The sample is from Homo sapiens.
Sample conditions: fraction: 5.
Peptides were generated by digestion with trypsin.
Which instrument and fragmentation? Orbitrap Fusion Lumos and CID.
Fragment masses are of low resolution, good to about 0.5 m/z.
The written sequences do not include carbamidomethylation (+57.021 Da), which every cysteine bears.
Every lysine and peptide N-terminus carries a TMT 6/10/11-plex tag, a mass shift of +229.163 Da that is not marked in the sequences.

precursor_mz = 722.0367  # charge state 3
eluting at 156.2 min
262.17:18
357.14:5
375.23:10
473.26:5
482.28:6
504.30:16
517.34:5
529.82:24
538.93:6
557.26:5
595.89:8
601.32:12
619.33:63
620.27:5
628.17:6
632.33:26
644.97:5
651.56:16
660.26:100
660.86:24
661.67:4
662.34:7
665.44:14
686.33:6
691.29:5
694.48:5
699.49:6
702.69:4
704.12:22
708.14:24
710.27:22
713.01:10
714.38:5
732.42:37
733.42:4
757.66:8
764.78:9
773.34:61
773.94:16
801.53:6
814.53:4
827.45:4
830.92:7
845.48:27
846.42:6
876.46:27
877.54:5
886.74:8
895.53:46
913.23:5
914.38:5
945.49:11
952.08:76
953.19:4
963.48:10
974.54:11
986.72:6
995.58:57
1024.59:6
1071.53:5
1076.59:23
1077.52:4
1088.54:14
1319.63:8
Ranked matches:
1. EASDPFSLNELLDELSR - 0.99
PTMs: only the fixed ones
Formula: C91[13C]4H151N22[15N]O34
Mass error: -0.7 ppm
Matched intensity: 77%
Bonds covered: 13 of 16
Source protein: Condensin-2 complex subunit G2 (NCAPG2, Q86XI2)
Location: 28-44
Species: Homo sapiens
Observed mass: 2163.088 Da
Explained peaks: 660.26 [b10^2], 952.08 [b15^2], 619.33 [y5], 773.34 [b12^2], 995.58 [b16^2], 895.53 [b14^2], 732.42 [y6], 845.48 [y7], 876.46 [b6], 632.33 [b4], 708.14 [b11-H2O^2], 529.82 [b8-H2O^2], 1076.59 [b8], 262.17 [y2], 504.30 [y4], 651.56 [b10-H2O^2], 1088.54 [y9], 601.32 [y10^2 or y5-H2O], 974.54 [y8], 945.49 [b7-H2O], 375.23 [y3], 963.48 [b7], 1319.63 [b10], 595.89 [b9^2], 830.92 [b13^2], 538.93 [b8^2], 846.42 [y7 isotope], 620.27 [y5 isotope], 714.38 [y6-H2O], 877.54 [b6 isotope], 644.97 [y11^2], 1071.53 [y9-NH3], 517.34 [b3], 733.42 [y6 isotope], 1077.52 [b8 isotope], 827.45 [y7-H2O]